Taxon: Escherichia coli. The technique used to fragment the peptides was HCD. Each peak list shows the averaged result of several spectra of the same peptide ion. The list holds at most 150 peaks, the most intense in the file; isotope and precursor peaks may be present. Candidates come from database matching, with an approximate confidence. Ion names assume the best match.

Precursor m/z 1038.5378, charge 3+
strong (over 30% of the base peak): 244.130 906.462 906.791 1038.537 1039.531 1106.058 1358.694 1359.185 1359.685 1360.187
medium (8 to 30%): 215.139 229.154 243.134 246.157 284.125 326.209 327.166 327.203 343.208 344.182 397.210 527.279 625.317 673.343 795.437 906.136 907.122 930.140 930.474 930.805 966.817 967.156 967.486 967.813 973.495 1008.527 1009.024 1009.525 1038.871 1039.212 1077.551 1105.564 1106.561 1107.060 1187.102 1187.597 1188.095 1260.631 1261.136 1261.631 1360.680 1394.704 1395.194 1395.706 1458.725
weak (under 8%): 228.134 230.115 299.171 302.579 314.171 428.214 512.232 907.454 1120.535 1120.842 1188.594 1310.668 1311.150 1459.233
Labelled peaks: y2 +AR = 246.16 | y18^2 = 1008.53 | y20^2 +GH = 1105.56 | y21^2 +Y = 1187.10 | y22^2 +F = 1260.63 | y24^2 +PV = 1358.69 | b3 +VVQ = 327.20 | precursor^3 = 1038.54 | int. VQA = 299.17 | int. EAL = 314.17 | y18^2+i = 1009.02 | y18^2+2i = 1009.53 | precursor^3+i = 1038.87 | precursor^3+2i = 1039.21 | y20^2+i = 1106.06 | y20^2+2i = 1106.56 | y20^2+3i = 1107.06 | y21^2+i = 1187.60 | y21^2+2i = 1188.10 | y21^2+3i = 1188.59 | y22^2+i = 1261.14 | y22^2+2i = 1261.63 | y24^2+i = 1359.19 | y24^2+2i = 1359.69 | y24^2+3i = 1360.19
Top hit: VVQAPVFYGHAQMVNFEALRPLAAEEAR, probability 90%
PTMs: none; Monoisotopic mass: 3112.5917 Da; From protein: USG-1 protein (usg, P08390); Protein positions: 235-262; Taxon: Escherichia coli; Residues whose order the peaks leave open: V1-Q3, P5-V6, G9-H10, A11-E26, A27-R28